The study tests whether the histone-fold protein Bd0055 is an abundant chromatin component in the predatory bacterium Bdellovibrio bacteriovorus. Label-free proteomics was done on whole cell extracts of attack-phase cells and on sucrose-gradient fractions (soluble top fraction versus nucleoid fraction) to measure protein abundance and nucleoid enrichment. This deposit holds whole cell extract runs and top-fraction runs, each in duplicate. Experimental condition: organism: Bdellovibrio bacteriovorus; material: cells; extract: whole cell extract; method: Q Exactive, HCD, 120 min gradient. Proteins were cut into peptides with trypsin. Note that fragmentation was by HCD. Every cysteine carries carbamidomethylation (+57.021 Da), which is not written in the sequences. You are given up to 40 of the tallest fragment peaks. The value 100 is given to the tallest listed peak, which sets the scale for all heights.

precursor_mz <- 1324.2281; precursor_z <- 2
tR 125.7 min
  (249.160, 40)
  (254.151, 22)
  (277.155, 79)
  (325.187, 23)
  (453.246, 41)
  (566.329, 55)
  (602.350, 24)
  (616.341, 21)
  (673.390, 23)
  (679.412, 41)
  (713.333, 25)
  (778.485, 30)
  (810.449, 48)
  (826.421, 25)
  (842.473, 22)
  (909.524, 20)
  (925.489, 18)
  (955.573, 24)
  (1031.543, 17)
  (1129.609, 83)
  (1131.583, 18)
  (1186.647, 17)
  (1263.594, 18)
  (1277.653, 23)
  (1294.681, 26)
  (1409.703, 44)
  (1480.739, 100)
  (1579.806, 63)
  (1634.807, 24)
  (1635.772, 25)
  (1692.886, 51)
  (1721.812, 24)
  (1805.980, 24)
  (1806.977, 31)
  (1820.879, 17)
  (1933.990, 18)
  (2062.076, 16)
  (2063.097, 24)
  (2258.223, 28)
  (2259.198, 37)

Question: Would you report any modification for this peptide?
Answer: No, none.

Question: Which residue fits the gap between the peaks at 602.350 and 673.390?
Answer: The step is 71.040; alanine (A) has residue mass 71.037 and matches it.

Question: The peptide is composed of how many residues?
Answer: A total of 25 residues.

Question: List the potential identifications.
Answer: YLIPVGAQLLVADQQEVHAGDVIAK
Est. probability: 99%

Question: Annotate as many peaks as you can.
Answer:
1480.739 y14
1129.609 y22++
277.155 b2
1579.806 y15
566.329 internal PVGAQL
1692.886 y16
810.449 y8
1409.703 y13
453.246 internal PVGAQ
249.160 a2
1806.977 y17 M+1
2258.223 y22
1294.681 y12
955.573 b9
1805.980 y17
602.350 y6
2063.097 y20 M+1
1277.653 y12-NH3
325.187 internal PVGA
673.390 y7
842.473 b8
254.151 internal PVG
909.524 y9
1031.543 y20++
2062.076 y20

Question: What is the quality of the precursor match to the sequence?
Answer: By calculation the m/z is 1324.2263, which means an error of +1.3 ppm.

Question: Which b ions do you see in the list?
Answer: b2, b8 and b9.

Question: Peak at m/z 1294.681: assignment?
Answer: m/z 1294.681 is labelled y12, which refers to the last 12 residues (QQEVHAGDVIAK), charge 1+.

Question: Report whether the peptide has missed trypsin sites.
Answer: It has none.